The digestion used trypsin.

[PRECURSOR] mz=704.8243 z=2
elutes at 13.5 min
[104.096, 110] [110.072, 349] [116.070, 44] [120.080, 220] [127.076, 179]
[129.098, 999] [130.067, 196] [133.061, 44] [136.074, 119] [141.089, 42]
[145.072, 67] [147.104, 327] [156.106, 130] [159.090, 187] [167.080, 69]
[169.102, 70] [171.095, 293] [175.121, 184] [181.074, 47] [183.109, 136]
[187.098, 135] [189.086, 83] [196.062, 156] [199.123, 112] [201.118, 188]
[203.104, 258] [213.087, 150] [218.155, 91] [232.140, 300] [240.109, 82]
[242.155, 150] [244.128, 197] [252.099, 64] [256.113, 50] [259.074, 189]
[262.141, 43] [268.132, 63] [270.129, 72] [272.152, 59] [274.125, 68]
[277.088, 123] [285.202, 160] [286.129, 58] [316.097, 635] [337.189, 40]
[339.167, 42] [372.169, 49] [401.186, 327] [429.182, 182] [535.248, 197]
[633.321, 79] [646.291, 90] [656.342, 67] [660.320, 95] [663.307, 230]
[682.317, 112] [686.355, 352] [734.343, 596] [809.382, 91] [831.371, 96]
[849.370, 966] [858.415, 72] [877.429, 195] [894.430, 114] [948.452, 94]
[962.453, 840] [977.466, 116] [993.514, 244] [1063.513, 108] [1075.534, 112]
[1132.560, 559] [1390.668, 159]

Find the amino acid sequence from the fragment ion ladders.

Neutral mass 1407.634 Da (precursor m/z 704.8243, 2+).

y-ion series, C-terminus onward, starting at 19.018 (water plus a proton):
y1 175.121: +156.103 = R
y2 232.140: +57.019 = G
y? 535.248: +303.108 = an unread stretch
y? 663.307: +128.059 = Q
y? 734.343: +71.036 = A
y? 849.370: +115.027 = D
y? 962.453: +113.083 = L/I
y? 1075.534: +113.081 = L/I
y? 1132.560: +57.026 = G
Last y ion to MH+: 276.08 = possibly E + M(+15.99)

Combined: <276.08>GLLDAQ<303.108>GR. These steps give only the mass of each gap. Leu and Ile weigh the same, so both are written L.

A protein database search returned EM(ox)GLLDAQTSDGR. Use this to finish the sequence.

- EM(ox): calculated 276.078, observed 276.08
- TSD: calculated 303.107, observed 303.108
Whole peptide: calculated 1407.630 Da, measured 1407.634.

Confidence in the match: high, 99%
Peak assignments: 175.12: y_1; 213.09: b_2-CH4SO; 232.14: y_2; 259.07: b_2-H2O; 277.09: b_2; 316.10: b_3-H2O; 429.18: b_4-H2O; 535.25: y_5; 663.31: y_6; 734.34: y_7; 849.37: y_8; 962.45: y_9; 1075.53: y_10; 1132.56: y_11